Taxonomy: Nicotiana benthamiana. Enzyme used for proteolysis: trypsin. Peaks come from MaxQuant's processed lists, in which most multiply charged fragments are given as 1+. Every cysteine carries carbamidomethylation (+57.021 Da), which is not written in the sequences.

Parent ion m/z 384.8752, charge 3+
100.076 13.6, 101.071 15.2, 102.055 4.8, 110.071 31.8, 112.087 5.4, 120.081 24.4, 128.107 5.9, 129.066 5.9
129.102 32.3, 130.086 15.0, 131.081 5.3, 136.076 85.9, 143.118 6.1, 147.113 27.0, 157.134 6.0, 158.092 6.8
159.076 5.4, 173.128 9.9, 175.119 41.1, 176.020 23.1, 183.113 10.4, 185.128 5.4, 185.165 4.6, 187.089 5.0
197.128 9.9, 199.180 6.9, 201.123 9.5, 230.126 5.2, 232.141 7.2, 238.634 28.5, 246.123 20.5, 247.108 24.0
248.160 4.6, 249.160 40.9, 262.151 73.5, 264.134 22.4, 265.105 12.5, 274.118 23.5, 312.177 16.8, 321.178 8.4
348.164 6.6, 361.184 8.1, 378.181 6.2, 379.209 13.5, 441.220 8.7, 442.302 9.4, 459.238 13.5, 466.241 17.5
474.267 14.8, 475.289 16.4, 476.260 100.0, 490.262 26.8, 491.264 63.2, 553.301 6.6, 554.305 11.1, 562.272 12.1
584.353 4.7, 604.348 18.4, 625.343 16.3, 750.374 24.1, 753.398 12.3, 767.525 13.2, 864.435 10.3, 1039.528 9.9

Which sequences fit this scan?
ISAQQALEHR
Confidence in the match: confident

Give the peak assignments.
175.119 = y1 +R | 312.177 = y2 +H | 441.220 = y3 +E | 554.305 = y4 +L | 625.343 = y5 +A | 753.398 = y6 +Q | 1039.528 = y9 +SAQ | 201.123 = b2 +IS | 158.092 = y1-NH3 | 864.435 = y7-NH3 | 183.113 = b2-H2O | 173.128 = a2 | 101.071 = immonium Q | 102.055 = immonium E | 110.071 = immonium H | 112.087 = immonium R-NH3

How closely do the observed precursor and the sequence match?
Since the calculated m/z is 384.8755, the error works out to -0.8 ppm.

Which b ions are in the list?
b2.